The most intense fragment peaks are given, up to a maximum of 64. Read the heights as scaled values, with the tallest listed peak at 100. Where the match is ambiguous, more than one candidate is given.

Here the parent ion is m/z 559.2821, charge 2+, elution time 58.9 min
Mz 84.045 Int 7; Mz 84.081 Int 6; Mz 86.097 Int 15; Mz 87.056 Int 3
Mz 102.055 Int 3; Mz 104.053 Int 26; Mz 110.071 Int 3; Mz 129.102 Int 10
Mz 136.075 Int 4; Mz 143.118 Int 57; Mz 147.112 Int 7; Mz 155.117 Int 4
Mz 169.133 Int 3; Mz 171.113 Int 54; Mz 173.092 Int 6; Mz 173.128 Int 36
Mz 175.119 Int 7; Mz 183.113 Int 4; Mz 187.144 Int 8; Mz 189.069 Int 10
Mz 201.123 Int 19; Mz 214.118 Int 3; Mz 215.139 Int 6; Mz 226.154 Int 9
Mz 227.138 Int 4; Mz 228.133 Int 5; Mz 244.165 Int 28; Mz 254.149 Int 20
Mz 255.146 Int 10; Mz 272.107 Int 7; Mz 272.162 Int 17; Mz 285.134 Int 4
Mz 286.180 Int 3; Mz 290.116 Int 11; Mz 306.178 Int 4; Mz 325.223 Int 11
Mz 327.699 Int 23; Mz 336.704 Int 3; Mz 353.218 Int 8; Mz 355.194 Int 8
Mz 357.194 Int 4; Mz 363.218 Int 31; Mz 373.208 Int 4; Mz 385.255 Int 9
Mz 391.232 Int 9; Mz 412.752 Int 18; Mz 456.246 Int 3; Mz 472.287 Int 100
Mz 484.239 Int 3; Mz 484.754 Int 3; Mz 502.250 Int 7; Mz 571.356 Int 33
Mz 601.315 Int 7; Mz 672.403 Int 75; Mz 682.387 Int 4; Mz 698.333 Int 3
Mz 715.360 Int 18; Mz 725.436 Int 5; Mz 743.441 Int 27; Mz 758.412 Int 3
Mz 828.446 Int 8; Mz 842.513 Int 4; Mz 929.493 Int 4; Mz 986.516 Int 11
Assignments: 147.11 y1; 244.17 y2; 373.21 y3; 502.25 y4; 601.32 y5; 715.36 y6; 828.45 y7; 929.49 y8; 986.52 y9; 189.07 b2; 290.12 b3; 129.10 y1-H2O; 226.15 y2-H2O; 227.14 y2-NH3; 355.19 y3-H2O; 484.24 y4-H2O; 698.33 y6-NH3; 456.25 y8-H2O^2; 484.75 y9-H2O^2; 272.11 b3-H2O; 254.15 int(GTL-H2O); 272.16 int(GTL); 84.05 imm E-H2O; 84.08 imm K-NH3; 86.10 imm L/I; 87.06 imm N; 102.06 imm E; 104.05 imm M
Candidate: MGTLNVEEPK
Probability correct: 0.99
PTMs: none; Elemental formula: C47H80N12O17S; Explained intensity: 30%; Bond coverage: 9 of 9; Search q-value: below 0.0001; Protein's organism: Mus musculus

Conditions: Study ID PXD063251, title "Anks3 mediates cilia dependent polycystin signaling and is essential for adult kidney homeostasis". Species of origin: Mus musculus. Experimental condition: strain: Pkd1 flox/flox; Pax8rtTA; TetOCre; material: primary kidney cell culture; extract: anti-Anks3 immunoprecipitate, 75 kDa gel band. Digest: trypsin. The mass spectrometer was Q Exactive Plus.